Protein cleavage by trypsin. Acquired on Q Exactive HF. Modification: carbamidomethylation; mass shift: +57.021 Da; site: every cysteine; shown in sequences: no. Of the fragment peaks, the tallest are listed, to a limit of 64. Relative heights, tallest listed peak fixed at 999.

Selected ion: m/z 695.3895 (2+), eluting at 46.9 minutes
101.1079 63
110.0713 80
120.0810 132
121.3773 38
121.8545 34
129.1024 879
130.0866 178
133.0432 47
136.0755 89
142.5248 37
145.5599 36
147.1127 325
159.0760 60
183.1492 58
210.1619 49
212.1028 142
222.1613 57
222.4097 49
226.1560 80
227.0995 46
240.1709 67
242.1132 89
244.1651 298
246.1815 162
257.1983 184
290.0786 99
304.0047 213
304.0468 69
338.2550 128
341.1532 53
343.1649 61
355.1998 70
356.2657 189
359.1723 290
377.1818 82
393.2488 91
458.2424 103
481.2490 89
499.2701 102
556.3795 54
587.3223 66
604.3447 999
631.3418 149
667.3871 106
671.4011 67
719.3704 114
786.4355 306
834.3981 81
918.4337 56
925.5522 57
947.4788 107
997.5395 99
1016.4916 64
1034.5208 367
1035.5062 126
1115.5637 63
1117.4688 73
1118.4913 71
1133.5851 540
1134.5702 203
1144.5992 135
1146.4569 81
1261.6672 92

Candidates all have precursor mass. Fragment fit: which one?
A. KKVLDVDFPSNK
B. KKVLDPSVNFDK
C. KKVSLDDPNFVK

Candidate C: KKVSLDDPNFVK.

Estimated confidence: high, 99%
What each peak is: 101.11 -> a1, 120.08 -> imm F, 129.10 -> y1-H2O, 130.09 -> y1-NH3, 147.11 -> y1, 212.10 -> PN internal, 240.17 -> b2-NH3, 246.18 -> y2, 257.20 -> b2, 338.26 -> b3-H2O, 356.27 -> b3, 359.17 -> PNF internal, 393.25 -> y3, 458.24 -> PNFV internal, 499.27 -> b9++, 556.38 -> b5, 587.32 -> y5-NH3, 604.34 -> y5, 631.34 -> y11++, 671.40 -> b6, 719.37 -> y6, 786.44 -> b7, 834.40 -> y7, 947.48 -> y8, 997.54 -> b9, 1034.52 -> y9, 1115.56 -> y10-H2O, 1133.59 -> y10, 1144.60 -> b10, 1261.67 -> y11